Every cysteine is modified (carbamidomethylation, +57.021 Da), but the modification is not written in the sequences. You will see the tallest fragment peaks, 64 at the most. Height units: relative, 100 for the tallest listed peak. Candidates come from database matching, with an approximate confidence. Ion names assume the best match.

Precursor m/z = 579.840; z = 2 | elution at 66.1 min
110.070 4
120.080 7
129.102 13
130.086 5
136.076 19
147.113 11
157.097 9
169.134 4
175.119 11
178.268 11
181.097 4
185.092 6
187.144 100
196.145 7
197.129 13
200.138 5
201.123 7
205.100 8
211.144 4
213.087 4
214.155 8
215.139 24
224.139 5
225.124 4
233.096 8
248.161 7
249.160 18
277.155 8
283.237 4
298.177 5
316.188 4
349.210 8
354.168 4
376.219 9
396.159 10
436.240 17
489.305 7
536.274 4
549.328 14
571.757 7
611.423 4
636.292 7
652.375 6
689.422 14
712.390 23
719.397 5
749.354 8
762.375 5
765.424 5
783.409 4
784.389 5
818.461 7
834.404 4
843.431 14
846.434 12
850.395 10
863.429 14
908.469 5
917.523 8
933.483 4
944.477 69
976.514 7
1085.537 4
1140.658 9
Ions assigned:
ion	m/z
y1-H2O	129.102
y1-NH3	130.086
y1	147.113
a2	214.155
b2-H2O	224.139
b2-NH3	225.124
b3-NH3	354.168
y3	376.219
y4	489.305
b6-H2O	652.375
y6	689.422
y8	917.523
Possible identities:
* QLEVTVLTQK (prob. 0.90)
Mods: none; Elemental formula: C51H91N13O17; Calculated mass: 1157.6656 Da; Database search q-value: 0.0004; Measured neutral mass: 1157.665 Da; Order not fixed by the main ion series: Q1-L2, E3-V4, T5-V6, T8-Q9
Probably co-isolated: TITMYLSTTK, charge 2, m/z 579.81; its peaks: b2 215.139, y2 248.161, b3 316.188, y3 349.210, y4 436.240, y5 549.328, y6 712.390, y7 843.431, y8 944.477

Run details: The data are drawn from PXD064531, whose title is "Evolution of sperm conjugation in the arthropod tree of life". The sample: organism: Cuerna striata; material: spermatostyles (pooled from several males); extract: SDS-PAGE gel slice, in-gel tryptic digest; fraction: gel slice 3. The digesting enzyme was trypsin. MS instrument: Orbitrap Fusion Lumos.